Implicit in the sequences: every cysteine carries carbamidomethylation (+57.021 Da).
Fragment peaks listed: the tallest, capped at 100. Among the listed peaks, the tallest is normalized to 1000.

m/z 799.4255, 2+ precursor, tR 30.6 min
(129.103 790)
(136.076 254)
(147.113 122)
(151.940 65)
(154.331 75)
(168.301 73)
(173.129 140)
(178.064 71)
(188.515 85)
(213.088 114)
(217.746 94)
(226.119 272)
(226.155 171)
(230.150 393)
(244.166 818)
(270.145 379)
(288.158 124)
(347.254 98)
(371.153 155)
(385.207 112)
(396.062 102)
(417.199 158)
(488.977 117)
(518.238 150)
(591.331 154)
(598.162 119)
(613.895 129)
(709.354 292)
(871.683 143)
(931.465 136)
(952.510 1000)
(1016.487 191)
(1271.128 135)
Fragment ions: y1 +K = 147.113 | y2 +P = 244.166 | y9 = 952.510 | y11²⁺ +TK = 591.331 | b3 +SSI = 288.158 | b4 +E = 417.199 | b5 +T = 518.238 | b10 = 1016.487 | y1-H2O = 129.103 | y2-H2O = 226.155 | b3-H2O = 270.145 | int. PD = 213.088 | int. PQ = 226.119 | int. TK = 230.150 | int. PDAS = 371.153
Candidate sequences:
1) SSIETKPDASPQLPK (firm)
Modified residues: none | Theoretical neutral mass: 1596.8359 Da | Precursor error: +0.3 ppm | Intensity explained: 69% | Backbone bonds with an ion: 7 of 14 | From protein: Protein Aster-B (Gramd1b, Q80TI0) | Protein positions: 265-279 | Protein's organism: Mus musculus | Precursor neutral mass: 1596.836 Da

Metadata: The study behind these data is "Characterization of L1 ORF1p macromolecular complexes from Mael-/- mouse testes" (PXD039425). The analysed material came from Mus musculus. Sample details: strain: C57BL/6; material: testis extract; genotype: Mael knockout; time: 3 months of age; treatment: anti-ORF1p immunoprecipitation; rnase treatment: none. Protease: trypsin. The peptide ions were fragmented by HCD; the mass spectrometer was Q Exactive.